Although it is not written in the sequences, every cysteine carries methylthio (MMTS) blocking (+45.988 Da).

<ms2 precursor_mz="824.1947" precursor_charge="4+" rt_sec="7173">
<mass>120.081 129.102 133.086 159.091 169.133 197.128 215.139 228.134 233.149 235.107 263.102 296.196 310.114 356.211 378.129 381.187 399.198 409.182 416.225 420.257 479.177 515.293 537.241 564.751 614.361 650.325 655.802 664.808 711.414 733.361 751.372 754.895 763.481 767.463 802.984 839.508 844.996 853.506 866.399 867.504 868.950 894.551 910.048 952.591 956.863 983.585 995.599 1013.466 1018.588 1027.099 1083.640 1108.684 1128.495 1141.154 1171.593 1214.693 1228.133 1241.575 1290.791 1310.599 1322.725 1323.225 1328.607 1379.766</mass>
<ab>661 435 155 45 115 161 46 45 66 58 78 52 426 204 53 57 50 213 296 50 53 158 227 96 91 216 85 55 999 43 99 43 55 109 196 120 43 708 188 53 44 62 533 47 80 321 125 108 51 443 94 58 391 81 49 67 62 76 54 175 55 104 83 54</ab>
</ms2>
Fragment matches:
416.225: y4
515.293: y5 +V
614.361: y6 +V
711.414: y7 +P
356.211: y7++
839.508: y8 +K
420.257: y8++
952.591: y9 +L
1290.791: y12 +PQL
767.463: y14++ +SR
802.984: y15++ +A
853.506: y16++ +T
910.048: y17++ +L
983.585: y18++ +F
1027.099: y19++ +S
1083.640: y20++ +L
1141.154: y21++ +D
1214.693: y22++ +F
1322.725: y24++ +TD
310.114: b3 +DGH
409.182: b4 +V
537.241: b5 +Q
650.325: b6 +L
751.372: b7 +T
866.399: b8 +D
1013.466: b9 +F
1128.495: b10 +D
564.751: b10++
1241.575: b11 +L
1328.607: b12 +S
664.808: b12++
1171.593: b21++
1228.133: b22++ +L
399.198: y4-NH3
844.996: y16-NH3++
1018.588: y19-NH3++
733.361: b7-H2O
1310.599: b12-H2O
655.802: b12-H2O++
381.187: a4
169.133: int(PV-CO)
197.128: int(PV)
215.139: int(LT)
228.134: int(VQ)
235.107: int(SF)
263.102: int(DF)
296.196: int(PVV)
378.129: int(DFD)
479.177: int(TDFD)
120.081: F immonium
1323.225: y24++ M+1
Proposed peptides:
1) DGHVQLTDFDLSFLTASRPQLLKPVVPSGR, probability 99%
PTMs: none
Formula: C148H237N41O44
Monoisotopic mass: 3292.7568 Da
Precursor error: -2.2 ppm
Cleavages seen: 21 of 29
Taxon: Marchantia polymorpha
Precursor neutral mass: 3292.750 Da
Order not shown by the fragments: D1-H3, S17-R18, P19-L21, P27-R30

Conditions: In terms of species, the sample is from Marchantia polymorpha. Protease for the digest: trypsin. Setup: Orbitrap Exploris 480, HCD.